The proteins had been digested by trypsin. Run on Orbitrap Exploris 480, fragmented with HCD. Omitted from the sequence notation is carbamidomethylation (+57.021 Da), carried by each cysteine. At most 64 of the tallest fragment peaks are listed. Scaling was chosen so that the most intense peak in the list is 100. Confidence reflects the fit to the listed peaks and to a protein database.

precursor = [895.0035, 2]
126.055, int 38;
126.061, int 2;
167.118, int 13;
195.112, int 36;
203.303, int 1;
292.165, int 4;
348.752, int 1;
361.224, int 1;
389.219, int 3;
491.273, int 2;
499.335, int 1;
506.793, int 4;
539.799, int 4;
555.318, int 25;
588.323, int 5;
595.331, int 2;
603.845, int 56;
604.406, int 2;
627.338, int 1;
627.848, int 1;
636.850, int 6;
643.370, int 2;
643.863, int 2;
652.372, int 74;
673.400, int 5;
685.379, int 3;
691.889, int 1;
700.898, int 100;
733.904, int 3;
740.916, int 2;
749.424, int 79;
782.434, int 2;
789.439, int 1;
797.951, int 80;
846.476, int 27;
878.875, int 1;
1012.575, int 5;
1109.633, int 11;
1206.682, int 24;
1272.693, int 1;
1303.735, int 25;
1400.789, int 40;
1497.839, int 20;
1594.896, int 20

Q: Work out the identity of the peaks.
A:
a2 167.118
b2 195.112
b3 292.165
a4 361.224
b4 389.219
y4 499.335
y9 2+ 506.793
y10 2+ 555.318
y11-NH3 2+ 595.331
y11 2+ 603.845
y12-H2O 2+ 643.370
y12-NH3 2+ 643.863
y12 2+ 652.372
y6 673.400
y13-H2O 2+ 691.889
y13 2+ 700.898
y14-NH3 2+ 740.916
y14 2+ 749.424
y15-NH3 2+ 789.439
y15 2+ 797.951
y16 2+ 846.476
y9 1012.575
y10 1109.633
y11 1206.682
y12 1303.735
y13 1400.789
y14 1497.839
y15 1594.896

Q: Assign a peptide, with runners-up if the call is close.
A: PPPPPPPPPLESSPRVK - 99%